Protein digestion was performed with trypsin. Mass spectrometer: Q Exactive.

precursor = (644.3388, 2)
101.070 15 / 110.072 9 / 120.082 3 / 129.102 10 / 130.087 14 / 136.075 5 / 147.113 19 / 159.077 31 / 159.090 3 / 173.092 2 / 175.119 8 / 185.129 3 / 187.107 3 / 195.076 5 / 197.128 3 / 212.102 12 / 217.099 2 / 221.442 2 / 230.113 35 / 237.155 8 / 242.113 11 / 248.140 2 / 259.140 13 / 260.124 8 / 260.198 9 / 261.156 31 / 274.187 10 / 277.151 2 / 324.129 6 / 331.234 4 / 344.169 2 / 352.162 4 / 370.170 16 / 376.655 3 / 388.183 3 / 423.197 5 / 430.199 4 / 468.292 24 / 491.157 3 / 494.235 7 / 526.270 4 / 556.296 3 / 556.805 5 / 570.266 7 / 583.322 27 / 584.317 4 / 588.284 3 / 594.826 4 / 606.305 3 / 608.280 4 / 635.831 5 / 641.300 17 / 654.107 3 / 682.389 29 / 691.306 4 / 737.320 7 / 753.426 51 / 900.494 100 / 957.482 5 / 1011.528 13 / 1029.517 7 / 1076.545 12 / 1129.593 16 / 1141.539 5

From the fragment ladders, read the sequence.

For precursor m/z 644.3388 and charge 2+: neutral mass 1286.663 Da.

Series: y; read from: C-terminus; start: water plus a proton (19.018):
y1 147.113: +128.095 = K
y2 260.198: +113.085 = L/I
y3 331.234: +71.036 = A
y4 468.292: +137.058 = H
y5 583.322: +115.030 = D
y6 682.389: +99.067 = V
y7 753.426: +71.037 = A
y8 900.494: +147.068 = F
y10 1129.593: +229.099 = a gap consistent with Q + T
Mass difference, last y ion to MH+: 158.08 = a gap consistent with A + S, or G + T

b series read N-terminus first; origin at a proton (1.007):
b2 159.077: +158.070 = a gap consistent with A + S, or G + T
b3 260.124: +101.047 = T
b4 388.183: +128.059 = Q

Result: <gap 158.070>TQFAVDHALK, incomplete where a mass is shown. L = Leu or Ile.

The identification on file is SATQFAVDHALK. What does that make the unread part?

158.070: SA, 158.069 by calculation
Total: 1286.662 Da calculated, 1286.663 Da from the precursor.

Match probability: 99%
Marked peaks: {"101.070": "imm. Q", "110.072": "imm. H", "120.082": "imm. F", "129.102": "y1-H2O", "130.087": "y1-NH3", "147.113": "y1", "159.077": "b2", "173.092": "AT internal", "185.129": "AL internal", "212.102": "TQ-H2O internal", "230.113": "TQ internal", "242.113": "b3-H2O", "260.124": "b3", "260.198": "y2", "324.129": "DHA internal", "331.234": "y3", "352.162": "VDH internal", "370.170": "b4-H2O", "388.183": "b4", "423.197": "AVDH internal", "468.292": "y4", "556.296": "y10-H2O^2", "583.322": "y5", "588.284": "b6-H2O", "635.831": "p-NH3^2", "682.389": "y6", "753.426": "y7", "900.494": "y8", "1011.528": "y9-NH3", "1129.593": "y10"}